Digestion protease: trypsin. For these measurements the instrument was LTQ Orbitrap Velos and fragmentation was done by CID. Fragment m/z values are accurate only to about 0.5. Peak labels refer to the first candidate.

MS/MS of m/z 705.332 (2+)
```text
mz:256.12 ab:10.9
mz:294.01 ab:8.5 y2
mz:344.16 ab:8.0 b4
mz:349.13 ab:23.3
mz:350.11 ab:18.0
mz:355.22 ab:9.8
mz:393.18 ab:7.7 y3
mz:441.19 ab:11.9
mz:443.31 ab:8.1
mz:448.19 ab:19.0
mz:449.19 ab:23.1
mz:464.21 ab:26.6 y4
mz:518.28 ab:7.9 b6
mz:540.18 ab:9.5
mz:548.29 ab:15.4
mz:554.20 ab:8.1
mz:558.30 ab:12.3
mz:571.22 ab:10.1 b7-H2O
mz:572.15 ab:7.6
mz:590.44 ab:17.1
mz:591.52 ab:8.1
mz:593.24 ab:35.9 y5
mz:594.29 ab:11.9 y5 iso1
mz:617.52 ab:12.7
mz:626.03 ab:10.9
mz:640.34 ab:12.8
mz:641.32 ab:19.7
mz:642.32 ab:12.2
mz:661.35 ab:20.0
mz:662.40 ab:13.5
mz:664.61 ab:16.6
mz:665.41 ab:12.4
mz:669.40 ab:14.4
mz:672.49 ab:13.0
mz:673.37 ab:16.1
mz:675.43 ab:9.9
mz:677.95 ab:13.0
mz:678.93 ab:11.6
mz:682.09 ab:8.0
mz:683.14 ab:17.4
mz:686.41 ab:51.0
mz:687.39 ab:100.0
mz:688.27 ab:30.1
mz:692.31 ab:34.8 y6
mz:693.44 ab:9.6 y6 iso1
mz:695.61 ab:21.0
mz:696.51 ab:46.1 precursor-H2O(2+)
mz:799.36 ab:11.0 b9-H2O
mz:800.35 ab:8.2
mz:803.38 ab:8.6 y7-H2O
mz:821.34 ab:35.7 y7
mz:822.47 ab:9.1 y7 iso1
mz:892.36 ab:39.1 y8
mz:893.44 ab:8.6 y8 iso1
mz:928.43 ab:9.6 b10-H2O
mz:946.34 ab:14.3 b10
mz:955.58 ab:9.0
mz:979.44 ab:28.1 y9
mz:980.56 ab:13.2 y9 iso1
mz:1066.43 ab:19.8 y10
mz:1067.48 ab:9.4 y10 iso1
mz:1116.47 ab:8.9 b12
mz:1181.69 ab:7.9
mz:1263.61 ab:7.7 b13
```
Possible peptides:
  GTANSSAEVEAVM(+15.99)K (99%)
Modifications: oxidation on M13 | Theoretical neutral mass: 1408.6504 Da | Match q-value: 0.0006 | Observed mass: 1408.649 Da